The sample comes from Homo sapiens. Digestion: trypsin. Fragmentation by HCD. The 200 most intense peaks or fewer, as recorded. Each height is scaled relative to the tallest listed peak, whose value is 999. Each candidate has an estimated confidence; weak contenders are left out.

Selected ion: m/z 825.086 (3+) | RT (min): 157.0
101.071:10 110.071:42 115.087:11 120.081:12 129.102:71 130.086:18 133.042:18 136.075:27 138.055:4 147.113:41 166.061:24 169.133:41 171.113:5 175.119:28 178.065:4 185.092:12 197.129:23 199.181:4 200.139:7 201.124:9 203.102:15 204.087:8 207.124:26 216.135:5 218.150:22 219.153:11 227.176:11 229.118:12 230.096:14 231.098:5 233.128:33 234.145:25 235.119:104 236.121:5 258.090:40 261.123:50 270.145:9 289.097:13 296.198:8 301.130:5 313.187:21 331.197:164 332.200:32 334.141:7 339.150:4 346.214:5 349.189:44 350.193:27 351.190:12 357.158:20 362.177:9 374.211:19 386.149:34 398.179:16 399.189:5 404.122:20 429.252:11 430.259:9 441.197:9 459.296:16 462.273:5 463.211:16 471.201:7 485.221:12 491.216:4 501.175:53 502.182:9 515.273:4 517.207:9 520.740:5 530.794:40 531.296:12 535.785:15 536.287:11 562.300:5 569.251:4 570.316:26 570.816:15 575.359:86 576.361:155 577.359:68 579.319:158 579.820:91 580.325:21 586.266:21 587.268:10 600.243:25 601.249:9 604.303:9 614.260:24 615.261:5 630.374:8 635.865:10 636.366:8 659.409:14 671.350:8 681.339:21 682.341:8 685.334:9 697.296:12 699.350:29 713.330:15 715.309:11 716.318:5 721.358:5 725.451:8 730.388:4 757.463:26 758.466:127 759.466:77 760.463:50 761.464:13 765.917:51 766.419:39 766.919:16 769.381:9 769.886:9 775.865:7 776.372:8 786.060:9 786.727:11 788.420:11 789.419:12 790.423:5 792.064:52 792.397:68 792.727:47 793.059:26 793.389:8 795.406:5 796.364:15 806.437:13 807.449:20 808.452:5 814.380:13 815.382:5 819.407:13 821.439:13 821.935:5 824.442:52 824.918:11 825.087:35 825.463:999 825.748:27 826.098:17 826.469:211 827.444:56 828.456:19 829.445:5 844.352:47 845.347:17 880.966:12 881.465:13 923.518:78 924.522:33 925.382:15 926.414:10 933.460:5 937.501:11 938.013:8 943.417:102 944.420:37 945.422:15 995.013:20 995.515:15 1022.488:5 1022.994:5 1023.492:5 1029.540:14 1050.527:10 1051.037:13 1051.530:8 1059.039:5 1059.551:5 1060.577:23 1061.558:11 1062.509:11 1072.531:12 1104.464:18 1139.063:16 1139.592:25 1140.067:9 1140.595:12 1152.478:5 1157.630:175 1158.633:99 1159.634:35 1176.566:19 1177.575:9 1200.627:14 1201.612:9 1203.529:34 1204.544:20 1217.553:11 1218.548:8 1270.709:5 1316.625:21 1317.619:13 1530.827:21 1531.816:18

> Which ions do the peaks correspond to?
y10 at 1157.630, y3 at 331.197, y10 2+ at 579.319, int. PH at 235.119, b8 at 943.417, y10 isotope at 1158.633, y10 2+ isotope at 579.820, y8 at 923.518, y1-H2O at 129.102, y20 3+ isotope at 792.397, int. PC(cam)QD at 501.175, y20 3+ at 792.064, y13 2+ at 765.917, int. PY at 261.123, y20 3+ 2nd isotope at 792.727, immonium H at 110.071, y1 at 147.113, a2 at 169.133, int. PC(cam) at 258.090, y9 2+ at 530.794, y13 2+ isotope at 766.419, b8 isotope at 944.420, p 3+ at 825.087, y10 2nd isotope at 1159.634, int. PC(cam)Q at 386.149, b10 at 1203.529, y8 isotope at 924.522, int. PY-CO at 233.128, y3 isotope at 332.200, int. PHYTSL at 699.350, immonium Y at 136.075, int. PH-CO at 207.124, y20 3+ 3rd isotope at 793.059, y10-H2O 2+ at 570.316, b5 at 600.243, y2 at 234.145, int. PC(cam)QDL at 614.260, b2 at 197.129, y9 at 1060.577, b11 at 1316.625, y13 at 1530.827, y3-H2O at 313.187, y10 2+ 2nd isotope at 580.325, int. C(cam)QD at 404.122, y17 2+ at 995.013, b3 at 357.158, immonium C(cam) at 133.042, y1-NH3 at 130.086, y4 at 459.296, y13 2+ 2nd isotope at 766.919, int. PHY at 398.179, y19 2+ at 1139.063, y10-H2O 2+ isotope at 570.816, b7-H2O at 796.364, b6 at 713.330, y17 2+ isotope at 995.515, b8 2nd isotope at 945.422, int. TE-CO at 203.102, int. PC(cam)-CO at 230.096, y6 at 659.409, b7 at 814.380, int. C(cam)Q at 289.097, p-NH3 3+ at 819.407, y14-H2O 2+ at 821.439, b11 isotope at 1317.619, y15 2+ isotope at 881.465, y18-NH3 2+ isotope at 1051.037, y9 2+ isotope at 531.296, y15 2+ at 880.966, b4 at 485.221, int. PS at 185.092, int. DL at 229.118, y16 2+ at 937.501, int. PC(cam)QDLT at 715.309, immonium Q at 101.071, y18-NH3 2+ at 1050.527, y11 2+ at 635.865, int. PC(cam)QD isotope at 502.182, int. C(cam)QDL at 517.207, int. SL at 201.124, a6 at 685.334, b5 isotope at 601.249, y18-NH3 2+ 2nd isotope at 1051.530, b13 2+ isotope at 776.372, y11 2+ isotope at 636.366, b13 2+ at 775.865, y18 2+ at 1059.039, int. PC(cam)QDLT isotope at 716.318, b7 isotope at 815.382, y2-H2O at 216.135, y11 at 1270.709, int. TE at 231.098, int. PH isotope at 236.121, y14-H2O 2+ isotope at 821.935, int. PC(cam)QDL isotope at 615.261, int. HY at 301.130, b3-H2O at 339.150, int. TEPY at 491.216

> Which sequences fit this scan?
1) VPC(cam)QDLTEPYIPHYTSLKPSK	99%